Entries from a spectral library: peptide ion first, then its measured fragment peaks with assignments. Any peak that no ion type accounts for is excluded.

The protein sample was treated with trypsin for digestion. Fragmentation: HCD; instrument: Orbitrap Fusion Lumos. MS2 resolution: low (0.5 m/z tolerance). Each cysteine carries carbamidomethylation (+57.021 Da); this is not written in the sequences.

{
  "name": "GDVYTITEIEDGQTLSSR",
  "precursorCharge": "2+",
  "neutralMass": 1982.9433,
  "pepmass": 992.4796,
  "ions": {"175.2": [22.9, "y1"], "272.1": [16.6, "b3"], "349.2": [18.7, "y3"], "462.3": [20.8, "y4"], "508.2": [17.9, "a5"], "518.2": [26.4, "b5-H2O"], "563.4": [26.2, "y5"], "748.5": [48.3, "y7"], "749.4": [30.5, "y7+i"], "845.5": [27.3, "y8-H2O"], "863.5": [16.7, "y8"], "974.6": [50.1, "b9-H2O"], "1105.6": [90.4, "y10"], "1106.5": [32.7, "y10+i"], "1234.6": [48.9, "y11"], "1335.6": [100.0, "y12"], "1336.7": [44.2, "y12+i"], "1448.8": [34.3, "y13"], "1449.8": [25.1, "y13+i"], "1550.0": [31.6, "y14"], "1550.8": [30.2, "y14+i"]}
}
Posterior probability: 99%

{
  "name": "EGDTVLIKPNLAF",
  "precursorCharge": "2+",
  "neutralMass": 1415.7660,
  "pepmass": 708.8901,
  "ions": {"166.0": [31.5, "y1"], "237.1": [16.2, "y2"], "284.1": [24.6, "b3-H2O"], "302.1": [24.5, "b3"], "385.1": [54.7, "b4-H2O"], "386.1": [15.5, "b4-H2O+i"], "403.1": [26.0, "b4"], "484.2": [46.7, "b5-H2O"], "502.2": [23.6, "b5"], "561.3": [95.6, "y5"], "562.3": [27.6, "y5+i"], "597.4": [27.8, "b6-H2O"], "615.3": [36.2, "b6"], "689.4": [100.0, "y6"], "690.5": [44.2, "y6+i"], "802.5": [37.7, "y7"], "803.5": [21.6, "y7+i"], "915.6": [68.7, "y8"], "916.6": [41.4, "y8+i"]}
}
Posterior probability: 99%

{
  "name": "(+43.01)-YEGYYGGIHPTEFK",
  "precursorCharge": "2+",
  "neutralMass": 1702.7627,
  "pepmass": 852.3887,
  "ions": {"294.5": [24.8, "y2"], "336.4": [31.3, "b2"], "365.4": [8.4, "a3"], "376.3": [6.0, "b3-NH3"], "393.4": [78.6, "b3"], "394.4": [8.3, "b3+i"], "405.4": [5.5, "y3-H2O"], "423.4": [6.1, "y3"], "493.4": [7.8, "y9(2+)"], "506.5": [5.5, "y4-H2O"], "524.5": [12.5, "y4"], "528.5": [18.1, "a4"], "556.4": [17.0, "b4"], "574.9": [14.0, "y10(2+)"], "603.5": [10.5, "y5-H2O"], "621.5": [100.0, "y5"], "622.5": [25.3, "y5+i"], "656.5": [5.6, "y11(2+)"], "684.9": [11.8, "y12(2+)"], "740.7": [28.8, "y13-H2O(2+)"], "748.5": [11.7, "a6"], "749.6": [15.2, "y13(2+)"], "758.6": [33.2, "y6"], "759.5": [10.5, "y6+i"], "843.7": [7.5, "p-H2O(2+)"], "871.6": [5.9, "y7"], "928.6": [19.9, "y8"], "929.6": [8.0, "y8+i"], "967.6": [7.5, "y9-H2O"], "985.7": [79.5, "y9"], "986.6": [31.8, "y9+i"], "1083.6": [6.8, "b9"], "1130.7": [7.3, "y10-H2O"], "1148.7": [75.2, "y10"], "1149.6": [40.8, "y10+i"], "1311.8": [14.3, "y11"], "1312.7": [8.4, "y11+i"], "1368.8": [40.1, "y12"], "1369.7": [26.2, "y12+i"], "1497.8": [12.2, "y13"], "1498.7": [7.9, "y13+i"]}
}
Posterior probability: 90%

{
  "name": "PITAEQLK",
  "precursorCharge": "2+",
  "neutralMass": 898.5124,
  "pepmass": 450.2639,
  "ions": {"183.2": [72.4, "a2"], "211.2": [17.4, "b2"], "260.2": [7.1, "y2"], "284.2": [6.3, "a3"], "294.2": [4.3, "b3-H2O"], "312.2": [4.1, "b3"], "365.2": [2.9, "b4-H2O"], "370.3": [3.9, "y3-H2O"], "371.3": [7.6, "y3-NH3"], "372.2": [2.2, "y3-NH3+i"], "388.3": [6.8, "y3"], "389.3": [2.4, "y3+i"], "441.4": [8.7, "p-H2O(2+)"], "499.4": [3.2, "y4-H2O"], "512.3": [3.5, "b5"], "517.3": [7.5, "y4"], "588.4": [15.8, "y5"], "589.4": [4.4, "y5+i"], "640.4": [3.2, "b6"], "671.4": [3.8, "y6-H2O"], "689.4": [100.0, "y6"], "690.4": [47.0, "y6+i"], "784.5": [4.3, "y7-H2O"], "802.5": [29.8, "y7"], "803.5": [17.6, "y7+i"]}
}
Posterior probability: 99%